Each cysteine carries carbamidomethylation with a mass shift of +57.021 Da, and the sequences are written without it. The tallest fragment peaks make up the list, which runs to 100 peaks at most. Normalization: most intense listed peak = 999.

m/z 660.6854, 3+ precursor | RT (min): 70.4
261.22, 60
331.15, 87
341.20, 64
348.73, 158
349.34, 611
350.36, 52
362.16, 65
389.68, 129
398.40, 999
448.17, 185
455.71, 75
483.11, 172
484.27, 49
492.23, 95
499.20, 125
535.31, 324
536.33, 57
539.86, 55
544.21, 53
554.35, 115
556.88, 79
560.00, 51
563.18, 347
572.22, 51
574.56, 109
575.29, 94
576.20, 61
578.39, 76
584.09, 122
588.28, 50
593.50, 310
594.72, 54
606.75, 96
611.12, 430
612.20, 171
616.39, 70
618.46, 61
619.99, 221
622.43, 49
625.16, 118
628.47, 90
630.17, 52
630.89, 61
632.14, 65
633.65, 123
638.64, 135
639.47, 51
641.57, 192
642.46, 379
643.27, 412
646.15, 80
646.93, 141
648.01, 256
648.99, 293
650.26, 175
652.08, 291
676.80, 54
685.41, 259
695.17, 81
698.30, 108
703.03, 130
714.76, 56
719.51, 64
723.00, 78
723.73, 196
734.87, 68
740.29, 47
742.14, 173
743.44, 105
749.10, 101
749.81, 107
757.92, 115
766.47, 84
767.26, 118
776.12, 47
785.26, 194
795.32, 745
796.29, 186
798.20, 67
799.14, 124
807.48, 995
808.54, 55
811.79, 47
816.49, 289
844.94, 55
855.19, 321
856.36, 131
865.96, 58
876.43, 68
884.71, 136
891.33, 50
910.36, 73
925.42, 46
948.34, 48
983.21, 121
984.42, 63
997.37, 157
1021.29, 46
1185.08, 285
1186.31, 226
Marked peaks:
ion	m/z
y7(2+)	398.40
b15-H2O(2+)	807.48
y7	795.32
y3	349.34
b6	611.12
y10(2+)	563.18
y5	535.31
b8	855.19
b11(2+)	593.50
b15(2+)	816.49
y12(2+)	685.41
y11(2+)	619.99
b13(2+)	723.73
y14(2+)	785.26
y7+i	796.29
y4	448.17
b7	742.14
b5	483.11
b6+i	612.20
y9	997.37
y16(2+)	884.71
b8+i	856.36
y9(2+)	499.20
b14(2+)	767.26
b14-H2O(2+)	757.92
y6	698.30
y13(2+)	749.81
b9(2+)	492.23
y3-H2O	331.15
y8	910.36
b3	341.20
y5+i	536.33
y3+i	350.36
b5+i	484.27
Putative peptide: LVQAAQMLQSDPYSVPAR(+6.02)
Confidence: very high
Mods: a heavy SILAC label on R18
Molecular formula: C80[13C]6H140N24O27S
Theoretical neutral mass: 1979.0242 Da
Bond coverage: 14 of 17
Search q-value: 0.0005
Protein: Vinculin (Vcl, Q64727)
Residues: 88-105
Taxon: Mus musculus
Neutral mass: 1979.034 Da

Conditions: organism=Mus musculus. Experimental condition: strain: TtT/GF; material: cultured cells; silac mix: vehicle (light) and SB431542 TGFβ receptor I inhibitor (heavy); fraction: fraction 13. The digest was prepared with trypsin. Instrument for these spectra: LTQ Orbitrap. Fragment m/z values are accurate only to about 0.5.